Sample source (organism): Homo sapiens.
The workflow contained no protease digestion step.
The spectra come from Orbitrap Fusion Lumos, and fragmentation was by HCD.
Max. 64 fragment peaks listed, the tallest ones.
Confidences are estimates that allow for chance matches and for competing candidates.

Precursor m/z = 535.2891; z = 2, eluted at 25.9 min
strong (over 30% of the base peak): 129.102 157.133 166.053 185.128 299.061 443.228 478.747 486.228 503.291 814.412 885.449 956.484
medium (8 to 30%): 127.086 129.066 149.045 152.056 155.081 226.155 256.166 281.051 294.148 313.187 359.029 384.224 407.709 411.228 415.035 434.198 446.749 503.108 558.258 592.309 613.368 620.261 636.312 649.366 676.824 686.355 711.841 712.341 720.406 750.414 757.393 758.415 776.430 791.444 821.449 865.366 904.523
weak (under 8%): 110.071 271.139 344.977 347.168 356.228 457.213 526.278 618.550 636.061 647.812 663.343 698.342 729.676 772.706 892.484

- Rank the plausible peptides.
  #1 LAAGAKTYKM(+15.99) (0.99)

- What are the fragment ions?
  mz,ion
166.053,y1
294.148,y2
457.213,y3
558.258,y4
686.355,y5
757.393,y6
814.412,y7
407.709,y7(2+)
885.449,y8
443.228,y8(2+)
956.484,y9
478.747,y9(2+)
185.128,b2
256.166,b3
313.187,b4
384.224,b5
613.368,b7
776.430,b8
904.523,b9
750.414,y7-CH4SO
821.449,y8-CH4SO
411.228,y8-CH4SO(2+)
892.484,y9-CH4SO
446.749,y9-CH4SO(2+)
758.415,b8-H2O
157.133,a2
356.228,a5
503.291,precursor-CH4SO(2+)
526.278,precursor-H2O(2+)
129.066,int(AG)
271.139,int(AAGA)

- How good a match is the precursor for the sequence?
  Expected m/z 535.2892; deviation -0.1 ppm.

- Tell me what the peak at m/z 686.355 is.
  The ion at m/z 686.355 is y5, corresponding to the last 5 residues (KTYKM), charge 1+.